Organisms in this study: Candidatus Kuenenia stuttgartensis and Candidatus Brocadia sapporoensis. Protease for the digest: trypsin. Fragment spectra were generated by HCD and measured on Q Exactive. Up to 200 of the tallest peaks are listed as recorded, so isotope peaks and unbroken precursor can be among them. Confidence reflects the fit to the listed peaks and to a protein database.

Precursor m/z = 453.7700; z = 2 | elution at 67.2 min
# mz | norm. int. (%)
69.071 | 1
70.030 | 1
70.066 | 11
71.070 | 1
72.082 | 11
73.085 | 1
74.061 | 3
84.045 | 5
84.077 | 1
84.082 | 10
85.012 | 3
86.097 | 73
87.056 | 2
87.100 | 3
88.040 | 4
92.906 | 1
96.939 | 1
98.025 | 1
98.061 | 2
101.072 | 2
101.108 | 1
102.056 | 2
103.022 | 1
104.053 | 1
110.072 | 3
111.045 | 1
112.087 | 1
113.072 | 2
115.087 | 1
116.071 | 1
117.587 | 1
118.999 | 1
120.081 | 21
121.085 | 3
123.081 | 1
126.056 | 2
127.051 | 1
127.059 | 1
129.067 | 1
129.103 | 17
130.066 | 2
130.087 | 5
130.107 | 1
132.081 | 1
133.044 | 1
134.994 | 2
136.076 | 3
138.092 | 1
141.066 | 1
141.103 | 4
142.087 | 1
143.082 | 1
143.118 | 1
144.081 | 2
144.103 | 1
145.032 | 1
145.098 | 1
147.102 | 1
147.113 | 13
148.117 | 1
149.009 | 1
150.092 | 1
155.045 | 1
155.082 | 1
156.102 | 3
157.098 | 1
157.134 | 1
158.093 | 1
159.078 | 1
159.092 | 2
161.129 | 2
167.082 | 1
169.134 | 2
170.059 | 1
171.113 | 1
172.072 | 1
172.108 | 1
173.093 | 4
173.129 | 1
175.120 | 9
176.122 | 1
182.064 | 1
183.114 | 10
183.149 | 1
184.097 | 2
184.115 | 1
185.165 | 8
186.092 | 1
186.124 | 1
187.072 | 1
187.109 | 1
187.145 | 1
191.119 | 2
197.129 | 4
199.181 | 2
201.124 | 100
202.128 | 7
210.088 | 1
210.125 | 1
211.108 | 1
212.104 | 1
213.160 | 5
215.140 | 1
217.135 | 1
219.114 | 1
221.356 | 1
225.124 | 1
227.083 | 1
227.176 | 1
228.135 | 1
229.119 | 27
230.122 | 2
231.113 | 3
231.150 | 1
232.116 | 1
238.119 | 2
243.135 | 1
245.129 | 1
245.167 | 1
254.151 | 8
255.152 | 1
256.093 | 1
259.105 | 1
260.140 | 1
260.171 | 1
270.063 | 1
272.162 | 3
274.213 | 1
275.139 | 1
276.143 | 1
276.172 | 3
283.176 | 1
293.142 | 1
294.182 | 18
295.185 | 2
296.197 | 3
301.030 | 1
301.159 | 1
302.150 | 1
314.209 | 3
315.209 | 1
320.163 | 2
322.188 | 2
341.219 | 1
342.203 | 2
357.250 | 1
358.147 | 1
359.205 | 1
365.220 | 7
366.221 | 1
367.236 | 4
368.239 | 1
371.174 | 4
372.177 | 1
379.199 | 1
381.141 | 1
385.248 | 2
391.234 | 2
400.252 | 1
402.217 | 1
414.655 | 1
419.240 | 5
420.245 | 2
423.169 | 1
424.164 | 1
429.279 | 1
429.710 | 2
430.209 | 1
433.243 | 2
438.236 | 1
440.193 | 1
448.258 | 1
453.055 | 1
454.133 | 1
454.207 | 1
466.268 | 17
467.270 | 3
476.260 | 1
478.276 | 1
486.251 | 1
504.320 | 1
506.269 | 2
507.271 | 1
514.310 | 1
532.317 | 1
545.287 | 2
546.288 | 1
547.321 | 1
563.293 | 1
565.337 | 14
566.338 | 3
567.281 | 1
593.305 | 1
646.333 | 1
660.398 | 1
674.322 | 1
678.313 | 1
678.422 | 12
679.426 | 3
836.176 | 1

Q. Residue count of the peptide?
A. Length: 8 residues.

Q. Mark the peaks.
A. 147.113 y1, 294.182 y2, 365.220 y3, 466.268 y4, 565.337 y5, 678.422 y6, 229.119 b2, 342.203 b3, 129.103 y1-H2O, 130.087 y1-NH3, 276.172 y2-H2O, 448.258 y4-H2O, 225.124 y4-NH3++, 547.321 y5-H2O, 211.108 b2-H2O, 88.040 a1, 201.124 a2, 314.209 a3, 145.098 int(TA-CO), 155.082 int(TA-H2O), 173.093 int(TA), 185.165 int(LV-CO), 191.119 int(AF-CO), 199.181 int(LL-CO), 213.160 int(LV), 219.114 int(AF), 227.176 int(LL), 254.151 int(VTA-H2O), 272.162 int(VTA), 302.150 int(TAF-H2O), 320.163 int(TAF), 385.248 int(LVTA), 72.082 imm. V, 74.061 imm. T, 84.082 imm. K-NH3, 86.097 imm. L/I, 101.108 imm. K, 120.081 imm. F, 73.085 imm. V isotope, 87.100 imm. L/I isotope, 121.085 imm. F isotope, 130.107 y1-H2O isotope, 148.117 y1 isotope, 202.128 a2 isotope, 230.122 b2 isotope, 255.152 int(VTA-H2O) isotope, 295.185 y2 isotope, 366.221 y3 isotope, 467.270 y4 isotope, 566.338 y5 isotope, 679.426 y6 isotope

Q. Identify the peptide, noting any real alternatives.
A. DLLVTAFK (99%)

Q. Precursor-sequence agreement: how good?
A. Computed m/z 453.7684, giving +3.6 ppm error.

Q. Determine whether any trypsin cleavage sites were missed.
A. None were missed.

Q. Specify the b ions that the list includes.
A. b2 and b3.